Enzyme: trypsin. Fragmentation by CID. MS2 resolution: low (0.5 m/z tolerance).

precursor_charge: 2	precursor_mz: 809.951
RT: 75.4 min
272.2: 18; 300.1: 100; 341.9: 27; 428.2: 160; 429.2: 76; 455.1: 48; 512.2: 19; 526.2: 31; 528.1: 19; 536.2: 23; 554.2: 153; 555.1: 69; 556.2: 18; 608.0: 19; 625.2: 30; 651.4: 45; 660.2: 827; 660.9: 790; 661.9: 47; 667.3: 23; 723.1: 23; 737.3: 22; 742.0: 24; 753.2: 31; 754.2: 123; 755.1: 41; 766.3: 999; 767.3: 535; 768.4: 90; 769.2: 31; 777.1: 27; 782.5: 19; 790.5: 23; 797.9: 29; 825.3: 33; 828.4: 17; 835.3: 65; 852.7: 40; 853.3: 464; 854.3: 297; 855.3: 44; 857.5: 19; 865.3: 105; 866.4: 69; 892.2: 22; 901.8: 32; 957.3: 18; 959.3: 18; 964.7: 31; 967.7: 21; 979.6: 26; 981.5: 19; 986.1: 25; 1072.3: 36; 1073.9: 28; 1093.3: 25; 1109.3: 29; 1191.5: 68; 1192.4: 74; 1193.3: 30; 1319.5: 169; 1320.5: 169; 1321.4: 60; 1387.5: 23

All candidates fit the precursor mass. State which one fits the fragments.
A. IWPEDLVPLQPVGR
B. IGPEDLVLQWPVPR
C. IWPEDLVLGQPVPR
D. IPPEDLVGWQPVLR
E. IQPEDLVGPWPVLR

Answer: A

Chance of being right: 99%
Fragment matches:
ion	m/z
b2	300.1
y4	428.2
b4	526.2
y5	556.2
y12 2+	660.2
b6	754.2
b6 13C	755.1
y7	766.3
y7 13C	767.3
a7	825.3
b7-H2O	835.3
b7	853.3
b7 13C	854.3
y8	865.3
y8 13C	866.4
b10	1191.5
y12	1319.5
y12 13C	1320.5
b12	1387.5